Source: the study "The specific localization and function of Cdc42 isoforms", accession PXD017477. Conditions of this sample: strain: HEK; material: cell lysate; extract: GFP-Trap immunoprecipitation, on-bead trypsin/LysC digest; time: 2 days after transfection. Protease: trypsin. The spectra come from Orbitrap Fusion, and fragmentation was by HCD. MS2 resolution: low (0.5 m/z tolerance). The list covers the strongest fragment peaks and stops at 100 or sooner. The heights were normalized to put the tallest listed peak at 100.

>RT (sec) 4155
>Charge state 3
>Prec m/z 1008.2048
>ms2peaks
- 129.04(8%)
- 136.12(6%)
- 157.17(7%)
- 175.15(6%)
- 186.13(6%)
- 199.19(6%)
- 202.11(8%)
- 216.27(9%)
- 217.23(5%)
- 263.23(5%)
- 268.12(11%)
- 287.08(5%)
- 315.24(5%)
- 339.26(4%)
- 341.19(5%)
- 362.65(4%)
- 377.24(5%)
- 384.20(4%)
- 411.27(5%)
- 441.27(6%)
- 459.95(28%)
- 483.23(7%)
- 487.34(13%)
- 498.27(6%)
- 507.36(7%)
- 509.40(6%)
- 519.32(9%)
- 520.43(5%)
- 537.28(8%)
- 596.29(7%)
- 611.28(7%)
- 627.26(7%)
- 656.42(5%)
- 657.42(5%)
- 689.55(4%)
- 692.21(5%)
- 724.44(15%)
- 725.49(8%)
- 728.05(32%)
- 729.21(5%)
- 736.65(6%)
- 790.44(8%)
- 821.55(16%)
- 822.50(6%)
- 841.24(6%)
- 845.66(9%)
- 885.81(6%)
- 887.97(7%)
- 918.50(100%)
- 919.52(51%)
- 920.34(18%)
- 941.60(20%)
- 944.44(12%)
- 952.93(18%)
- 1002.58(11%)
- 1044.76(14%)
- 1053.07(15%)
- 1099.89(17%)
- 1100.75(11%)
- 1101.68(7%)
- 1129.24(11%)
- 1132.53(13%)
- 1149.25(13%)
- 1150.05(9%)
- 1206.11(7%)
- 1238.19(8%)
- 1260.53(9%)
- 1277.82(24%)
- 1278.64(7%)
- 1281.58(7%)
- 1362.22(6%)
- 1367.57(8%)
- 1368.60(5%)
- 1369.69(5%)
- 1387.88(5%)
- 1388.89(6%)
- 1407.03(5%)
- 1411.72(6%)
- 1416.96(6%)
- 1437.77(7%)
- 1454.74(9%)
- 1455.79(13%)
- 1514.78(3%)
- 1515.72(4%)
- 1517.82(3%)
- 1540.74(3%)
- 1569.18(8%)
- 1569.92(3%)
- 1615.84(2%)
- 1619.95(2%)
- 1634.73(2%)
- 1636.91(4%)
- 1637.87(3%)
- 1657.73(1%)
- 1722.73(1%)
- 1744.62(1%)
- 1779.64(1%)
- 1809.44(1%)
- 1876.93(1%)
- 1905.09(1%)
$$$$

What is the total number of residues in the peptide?
It has 32 residues.

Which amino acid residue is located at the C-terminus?
Lysine, i.e. K.

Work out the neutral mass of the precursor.
M = (m/z − 1.00728) × 3 = 3021.593 Da.

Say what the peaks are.
mz,ion
627.26,y7+
724.44,y8+ +P
362.65,y8++
821.55,y9+ +P
411.27,y9++
918.50,y10+ +P
459.95,y10++
1260.53,y14+
728.05,y16++ +PP
1876.93,y20+
1099.89,y23++ +SPH
1149.25,y24++ +V
1277.82,y27++ +GSL
941.60,y30+++ +PGL
202.11,b2+ +NS
1437.77,b15+
1905.09,b20+
952.93,b20++
1053.07,b22++ +SI
129.04,y1-H2O+
596.29,b7-NH3+
498.27,a6+
944.44,b20-NH3++ or b20-H2O++
1454.74,y16+ or y31++
1002.58,prec-H2O+++
725.49,y8+ 13C
822.50,y9+ 13C
919.52,y10+ 13C

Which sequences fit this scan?
NSPGLGSLVSPHGPHMPPAASIPPPPGLGGVK
Certainty: 0.99

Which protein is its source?
RING finger protein 214 (RNF214, Q8ND24), residues 510 to 541.

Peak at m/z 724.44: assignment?
The peak at m/z 724.44 comes from y8+, that is, the last 8 residues (PPGLGGVK), charge 1+.

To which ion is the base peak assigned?
For m/z 918.50, the assignment is y10+: the last 10 residues (PPPPGLGGVK), charge 1+.

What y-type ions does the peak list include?
y7, y8, y9, y10, y14, y16, y20, y23, y24, y27 and y30.